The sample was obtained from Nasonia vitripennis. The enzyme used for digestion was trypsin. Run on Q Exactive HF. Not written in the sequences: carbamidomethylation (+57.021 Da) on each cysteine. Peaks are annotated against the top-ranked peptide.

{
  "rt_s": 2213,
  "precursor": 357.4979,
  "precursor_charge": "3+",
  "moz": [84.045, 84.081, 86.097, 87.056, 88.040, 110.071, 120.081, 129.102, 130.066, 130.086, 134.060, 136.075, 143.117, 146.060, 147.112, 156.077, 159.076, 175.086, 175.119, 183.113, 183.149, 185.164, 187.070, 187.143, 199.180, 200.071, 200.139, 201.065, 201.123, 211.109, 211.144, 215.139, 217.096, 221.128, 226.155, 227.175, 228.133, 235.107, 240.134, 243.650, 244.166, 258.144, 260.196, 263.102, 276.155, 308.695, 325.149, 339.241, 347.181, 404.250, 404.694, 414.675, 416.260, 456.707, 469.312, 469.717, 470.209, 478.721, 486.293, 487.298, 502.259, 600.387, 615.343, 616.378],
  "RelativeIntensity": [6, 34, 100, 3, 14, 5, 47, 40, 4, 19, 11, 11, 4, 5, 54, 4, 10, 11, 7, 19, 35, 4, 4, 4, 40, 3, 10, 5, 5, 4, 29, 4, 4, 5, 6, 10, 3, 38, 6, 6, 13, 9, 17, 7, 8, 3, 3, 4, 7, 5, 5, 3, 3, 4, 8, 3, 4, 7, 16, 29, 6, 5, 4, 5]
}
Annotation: 84.045 E-H2O immonium, 84.081 K-NH3 immonium, 88.040 a1, 120.081 F immonium, 129.102 y1-H2O, 130.066 y2-NH3²⁺, 130.086 y1-NH3, 147.112 y1, 235.107 a2, 258.144 y2-H2O, 263.102 b2, 276.155 y2, 347.181 y5²⁺, 404.250 y3, 404.694 y6²⁺, 469.717 y7-NH3²⁺
Interpretation: DFDAW(diox)KEK
ID confidence: 0.90
Molecular formula: C48H67N11O17
Theoretical neutral mass: 1069.4716 Da
Error: +0.2 ppm
Explained intensity: 37%
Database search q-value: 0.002
Protein match: Chitin-binding type-2 domain-containing protein (100122740, A0A7M7HDI1)
Species: Nasonia vitripennis
Order not fixed by the main ion series: D1-F2, A4-W5